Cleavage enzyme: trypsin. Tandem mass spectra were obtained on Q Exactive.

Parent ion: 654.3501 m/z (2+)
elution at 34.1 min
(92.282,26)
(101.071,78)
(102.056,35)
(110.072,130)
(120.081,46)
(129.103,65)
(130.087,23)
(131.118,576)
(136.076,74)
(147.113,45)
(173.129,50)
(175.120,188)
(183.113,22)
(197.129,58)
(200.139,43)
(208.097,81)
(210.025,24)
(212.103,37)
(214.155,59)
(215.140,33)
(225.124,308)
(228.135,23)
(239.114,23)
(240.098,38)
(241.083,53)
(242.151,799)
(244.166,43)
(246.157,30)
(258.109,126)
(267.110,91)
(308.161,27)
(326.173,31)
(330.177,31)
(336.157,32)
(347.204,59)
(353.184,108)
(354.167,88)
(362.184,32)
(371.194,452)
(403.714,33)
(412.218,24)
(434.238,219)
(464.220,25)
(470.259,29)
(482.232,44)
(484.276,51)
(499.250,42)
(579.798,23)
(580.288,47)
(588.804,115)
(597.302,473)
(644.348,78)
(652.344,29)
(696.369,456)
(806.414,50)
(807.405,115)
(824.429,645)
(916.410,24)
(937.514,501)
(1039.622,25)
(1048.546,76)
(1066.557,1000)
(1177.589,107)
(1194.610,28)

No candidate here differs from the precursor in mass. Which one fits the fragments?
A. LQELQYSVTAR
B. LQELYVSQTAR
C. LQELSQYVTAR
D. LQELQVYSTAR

LQELQVYSTAR, choice D.

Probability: 99%
Explained peaks: 175.120 = y(1) | 246.157 = y(2) | 347.204 = y(3) | 434.238 = y(4) | 597.302 = y(5) | 696.369 = y(6) | 824.429 = y(7) | 937.514 = y(8) | 1066.557 = y(9) | 1194.610 = y(10) | 242.151 = b(2) | 371.194 = b(3) | 484.276 = b(4) | 330.177 = y(3)-NH3 | 806.414 = y(7)-H2O | 807.405 = y(7)-NH3 | 403.714 = y(7)-H2O++ | 1048.546 = y(9)-H2O | 1177.589 = y(10)-NH3 | 588.804 = y(10)-H2O++ | 225.124 = b(2)-NH3 | 353.184 = b(3)-H2O | 354.167 = b(3)-NH3 | 214.155 = a(2) | 200.139 = QV-CO internal | 228.135 = QV internal | 240.098 = QE-H2O internal | 258.109 = QE internal | 470.259 = ELQV internal | 499.250 = QELQ internal | 101.071 = imm. Q | 102.056 = imm. E | 136.076 = imm. Y